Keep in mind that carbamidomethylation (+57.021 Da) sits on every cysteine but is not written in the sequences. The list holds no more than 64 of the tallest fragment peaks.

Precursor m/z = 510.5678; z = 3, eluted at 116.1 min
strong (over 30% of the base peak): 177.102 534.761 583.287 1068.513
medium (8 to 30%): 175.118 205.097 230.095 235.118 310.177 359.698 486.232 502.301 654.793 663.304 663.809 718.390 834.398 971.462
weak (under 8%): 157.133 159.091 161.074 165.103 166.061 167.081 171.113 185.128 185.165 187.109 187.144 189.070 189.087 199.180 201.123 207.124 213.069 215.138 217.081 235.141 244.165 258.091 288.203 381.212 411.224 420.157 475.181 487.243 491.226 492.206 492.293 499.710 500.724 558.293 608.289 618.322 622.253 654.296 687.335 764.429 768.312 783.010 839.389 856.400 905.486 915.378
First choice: GFCPPHFEFTYK [99%]
Monoisotopic mass: 1528.6809 Da | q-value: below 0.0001 | From protein: Quinolinate synthase (nadA, O67730) | Species: Aquifex aeolicus | Precursor neutral mass: 1528.682 Da | Order not fixed by the main ion series: G1-F2, Y11-K12
Peak labels: 177.102 -> a2; 205.097 -> b2; 207.124 -> internal-PH-CO; 230.095 -> internal-CP-CO; 235.118 -> internal-PH; 258.091 -> internal-CP; 310.177 -> y2; 411.224 -> y3; 486.232 -> y7 2+; 492.206 -> internal-CPPH; 534.761 -> y8 2+; 558.293 -> y4; 583.287 -> y9 2+; 654.296 -> y10-H2O 2+; 654.793 -> y10-NH3 2+; 663.304 -> y10 2+; 663.809 -> y10 2+ 13C; 687.335 -> y5; 834.398 -> y6; 971.462 -> y7; 1068.513 -> y8

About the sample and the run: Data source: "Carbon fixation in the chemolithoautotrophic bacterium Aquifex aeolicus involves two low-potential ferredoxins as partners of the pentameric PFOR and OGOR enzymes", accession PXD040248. Taxonomy: Aquifex aeolicus. The protein sample was treated with trypsin for digestion. Acquired on Q Exactive with HCD.